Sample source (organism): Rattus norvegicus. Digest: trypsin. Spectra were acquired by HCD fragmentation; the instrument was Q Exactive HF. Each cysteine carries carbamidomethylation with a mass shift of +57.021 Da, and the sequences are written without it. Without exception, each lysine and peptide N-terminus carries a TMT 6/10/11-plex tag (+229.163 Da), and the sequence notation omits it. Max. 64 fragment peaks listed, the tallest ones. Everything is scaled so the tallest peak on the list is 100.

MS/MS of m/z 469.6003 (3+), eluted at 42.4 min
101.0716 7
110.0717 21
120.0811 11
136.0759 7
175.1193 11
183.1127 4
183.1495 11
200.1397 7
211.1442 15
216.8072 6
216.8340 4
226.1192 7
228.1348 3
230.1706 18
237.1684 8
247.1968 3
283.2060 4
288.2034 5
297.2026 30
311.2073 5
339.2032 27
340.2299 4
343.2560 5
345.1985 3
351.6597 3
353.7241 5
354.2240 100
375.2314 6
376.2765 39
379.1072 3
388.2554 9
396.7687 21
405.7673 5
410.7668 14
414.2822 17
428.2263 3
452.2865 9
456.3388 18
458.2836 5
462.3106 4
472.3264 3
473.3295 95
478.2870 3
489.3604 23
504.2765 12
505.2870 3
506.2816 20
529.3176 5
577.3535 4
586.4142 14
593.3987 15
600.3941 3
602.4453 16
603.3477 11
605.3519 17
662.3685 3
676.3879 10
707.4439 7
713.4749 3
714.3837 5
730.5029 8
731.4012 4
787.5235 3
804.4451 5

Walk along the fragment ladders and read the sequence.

The precursor sits at m/z 469.6003 with charge 3+, so the neutral mass is 1405.779 Da.

y ions read from the C-terminal end; the starting point is water plus a proton (19.018):
y1 175.1193: +156.1015 = R
y2 288.2034: +113.0841 = L/I
y3 375.2314: +87.0280 = S
y4 504.2765: +129.0451 = E
y5 603.3477: +99.0712 = V
y6 731.4012: +128.0535 = Q
What is left from the last y ion to MH+: 675.39 = residues left unassigned

From a start of one proton (1.007), the b ions read from the N-terminal end:
b2 506.2816: +505.2743 = a gap that may be E + F, after taking off the terminal +229.16 (this step gives no order)
b3 605.3519: +99.0703 = V
b4 676.3879: +71.0360 = A
b5 804.4451: +128.0572 = Q

Combined: [505.2743 Da]VAQVESLR. These steps give only the mass of each gap. Any L could be I.

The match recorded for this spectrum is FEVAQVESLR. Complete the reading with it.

Gap 505.2743 -> (+229.16)-FE (505.274)
Total: 1405.777 Da calculated, 1405.779 Da from the precursor.

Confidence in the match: 0.99
Peak identities:
- 101.0716: imm(Q)
- 120.0811: imm(F)
- 175.1193: y1
- 230.1706: tag ion
- 288.2034: y2
- 375.2314: y3
- 478.2870: a2
- 504.2765: y4
- 506.2816: b2
- 577.3535: a3
- 603.3477: y5
- 605.3519: b3
- 676.3879: b4
- 714.3837: y6-17
- 731.4012: y6
- 804.4451: b5